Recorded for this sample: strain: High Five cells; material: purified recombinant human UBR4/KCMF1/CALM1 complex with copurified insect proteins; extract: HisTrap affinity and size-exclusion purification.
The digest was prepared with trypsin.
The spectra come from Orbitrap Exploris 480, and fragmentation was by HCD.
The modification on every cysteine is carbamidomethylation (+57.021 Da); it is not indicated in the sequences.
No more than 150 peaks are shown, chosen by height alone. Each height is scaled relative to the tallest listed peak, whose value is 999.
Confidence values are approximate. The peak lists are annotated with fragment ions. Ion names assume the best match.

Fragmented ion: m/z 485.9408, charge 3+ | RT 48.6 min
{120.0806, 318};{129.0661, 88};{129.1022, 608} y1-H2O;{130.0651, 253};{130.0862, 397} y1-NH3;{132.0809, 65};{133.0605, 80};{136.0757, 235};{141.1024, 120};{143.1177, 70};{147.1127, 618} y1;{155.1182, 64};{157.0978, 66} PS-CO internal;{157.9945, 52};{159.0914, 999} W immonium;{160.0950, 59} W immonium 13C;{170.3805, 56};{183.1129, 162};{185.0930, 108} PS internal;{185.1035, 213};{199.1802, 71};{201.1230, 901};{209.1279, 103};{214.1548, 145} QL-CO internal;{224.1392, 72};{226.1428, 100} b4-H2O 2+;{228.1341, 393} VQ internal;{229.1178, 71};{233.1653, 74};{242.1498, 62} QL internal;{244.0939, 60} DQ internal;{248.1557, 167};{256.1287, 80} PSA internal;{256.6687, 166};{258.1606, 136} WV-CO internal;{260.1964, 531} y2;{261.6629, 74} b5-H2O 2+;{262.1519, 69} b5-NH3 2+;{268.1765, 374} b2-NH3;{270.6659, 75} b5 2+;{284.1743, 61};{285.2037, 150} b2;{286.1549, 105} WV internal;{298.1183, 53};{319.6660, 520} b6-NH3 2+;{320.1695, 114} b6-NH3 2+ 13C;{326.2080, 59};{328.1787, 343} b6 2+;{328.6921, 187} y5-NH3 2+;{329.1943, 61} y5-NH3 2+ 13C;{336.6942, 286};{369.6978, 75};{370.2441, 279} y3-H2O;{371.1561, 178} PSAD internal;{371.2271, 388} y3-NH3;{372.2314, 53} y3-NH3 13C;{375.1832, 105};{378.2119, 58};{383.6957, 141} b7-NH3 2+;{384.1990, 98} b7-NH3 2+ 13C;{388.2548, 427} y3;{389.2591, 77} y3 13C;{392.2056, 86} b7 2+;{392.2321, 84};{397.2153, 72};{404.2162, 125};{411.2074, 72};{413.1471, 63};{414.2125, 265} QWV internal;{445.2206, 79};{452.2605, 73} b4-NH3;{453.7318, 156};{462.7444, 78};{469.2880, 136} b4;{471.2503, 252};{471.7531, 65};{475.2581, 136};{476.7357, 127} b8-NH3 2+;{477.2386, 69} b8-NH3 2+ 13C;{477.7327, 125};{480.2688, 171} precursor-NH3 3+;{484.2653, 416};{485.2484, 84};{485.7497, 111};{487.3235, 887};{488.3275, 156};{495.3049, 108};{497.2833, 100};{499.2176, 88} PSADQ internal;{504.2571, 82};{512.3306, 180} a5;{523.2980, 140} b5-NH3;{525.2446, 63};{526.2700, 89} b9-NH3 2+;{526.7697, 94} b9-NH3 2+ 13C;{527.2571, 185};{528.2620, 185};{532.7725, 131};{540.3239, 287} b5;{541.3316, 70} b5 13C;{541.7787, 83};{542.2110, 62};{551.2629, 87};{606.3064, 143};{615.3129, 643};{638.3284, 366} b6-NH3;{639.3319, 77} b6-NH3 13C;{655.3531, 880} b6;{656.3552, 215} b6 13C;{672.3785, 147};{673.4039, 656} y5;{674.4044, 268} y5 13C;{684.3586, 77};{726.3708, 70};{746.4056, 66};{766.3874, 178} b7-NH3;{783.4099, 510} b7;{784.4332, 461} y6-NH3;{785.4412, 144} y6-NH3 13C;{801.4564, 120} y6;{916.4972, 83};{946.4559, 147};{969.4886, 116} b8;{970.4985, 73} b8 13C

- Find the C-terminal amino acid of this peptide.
  That is lysine (K).

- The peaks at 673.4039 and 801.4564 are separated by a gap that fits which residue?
  Observed 128.0525, residue mass 128.0586, matched to glutamine (Q).

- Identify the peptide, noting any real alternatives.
  KRPSADQWVQLK
Conf.: 0.99
Alternative assignments: nothing close

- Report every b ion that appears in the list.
  b2, b4, b5, b6, b7 and b8.

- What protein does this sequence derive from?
  Chromodomain-helicase-DNA-binding protein 7 (LOC113501251, A0A7E5WBN9), residues 1542 to 1553.

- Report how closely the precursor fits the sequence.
  The theoretical m/z is 485.9404, which gives an error of +0.8 ppm.

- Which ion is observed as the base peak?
  The ion W immonium gives the peak at m/z 159.0914; it corresponds to the immonium ion of tryptophan.